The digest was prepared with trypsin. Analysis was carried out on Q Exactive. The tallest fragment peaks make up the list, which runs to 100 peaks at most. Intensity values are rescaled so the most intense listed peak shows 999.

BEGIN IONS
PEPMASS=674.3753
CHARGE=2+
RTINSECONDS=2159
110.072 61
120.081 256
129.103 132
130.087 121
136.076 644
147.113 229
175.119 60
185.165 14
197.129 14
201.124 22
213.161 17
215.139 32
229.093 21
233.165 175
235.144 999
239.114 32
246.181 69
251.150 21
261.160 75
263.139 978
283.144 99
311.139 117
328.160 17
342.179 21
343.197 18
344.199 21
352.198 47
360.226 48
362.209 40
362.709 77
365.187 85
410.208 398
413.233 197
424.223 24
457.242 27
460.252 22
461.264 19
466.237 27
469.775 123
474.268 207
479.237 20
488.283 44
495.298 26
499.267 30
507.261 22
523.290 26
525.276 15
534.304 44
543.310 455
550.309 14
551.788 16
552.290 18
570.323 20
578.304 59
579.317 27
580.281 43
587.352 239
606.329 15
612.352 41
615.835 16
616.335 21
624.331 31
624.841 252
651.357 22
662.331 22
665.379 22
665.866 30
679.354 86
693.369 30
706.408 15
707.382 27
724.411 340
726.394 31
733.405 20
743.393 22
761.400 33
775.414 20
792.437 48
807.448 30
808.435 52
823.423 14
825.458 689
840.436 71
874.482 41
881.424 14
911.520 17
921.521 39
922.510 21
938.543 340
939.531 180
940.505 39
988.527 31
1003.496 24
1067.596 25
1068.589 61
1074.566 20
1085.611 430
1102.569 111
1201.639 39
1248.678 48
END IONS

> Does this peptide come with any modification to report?
No modification to report.

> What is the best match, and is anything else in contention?
VYFITHLNNVK (99%)

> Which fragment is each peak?
110.072: immonium H | 120.081: immonium F | 129.103: y_1-H2O | 130.087: y_1-NH3 | 136.076: immonium Y | 147.113: y_1 | 197.129: internal-IT-H2O | 215.139: internal-IT | 229.093: internal-NN | 233.165: internal-FI-CO | 235.144: a_2 | 239.114: internal-TH | 246.181: y_2 | 251.150: internal-HL | 261.160: internal-FI | 263.139: b_2 | 283.144: internal-YF-CO | 311.139: internal-YF | 328.160: internal-NNV | 342.179: internal-LNN | 343.197: y_3-NH3 | 344.199: internal-FIT-H2O | 352.198: internal-ITH | 360.226: y_3 | 362.209: internal-FIT | 362.709: y_6++ | 410.208: b_3 | 413.233: y_7++ | 424.223: internal-YFI | 457.242: y_4-NH3 | 461.264: y_8-NH3++ | 466.237: internal-THLN | 469.775: y_8++ | 474.268: y_4 | 479.237: internal-HLNN | 495.298: a_4 | 499.267: internal-FITH | 523.290: b_4 | 525.276: internal-YFIT | 534.304: y_9-H2O++ | 543.310: y_9++ | 551.788: b_9++ | 552.290: b_9++ isotope | 570.323: y_5-NH3 | 587.352: y_5 | 606.329: b_5-H2O | 615.835: y_10-H2O++ | 616.335: y_10-H2O++ isotope | 624.841: y_10++ | 665.866: prec-NH3++ | 707.382: y_6-NH3 | 724.411: y_6 | 733.405: a_6 | 743.393: b_6-H2O | 761.400: b_6 | 807.448: y_7-H2O | 808.435: y_7-NH3 | 825.458: y_7 | 874.482: b_7 | 921.521: y_8-NH3 | 922.510: y_8-NH3 isotope | 938.543: y_8 | 939.531: y_8 isotope | 988.527: b_8 | 1067.596: y_9-H2O | 1068.589: y_9-NH3 | 1074.566: a_9 | 1085.611: y_9 | 1102.569: b_9 | 1201.639: b_10 | 1248.678: y_10

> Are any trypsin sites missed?
None present.

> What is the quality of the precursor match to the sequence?
The calculated m/z is 674.3746, so the error is +1.0 ppm.

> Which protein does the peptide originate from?
Photorhabdus luminescens subsp. laumondii TTO1 complete genome segment 15/17 (plu4211, Q7MZR6), residues 100 to 110.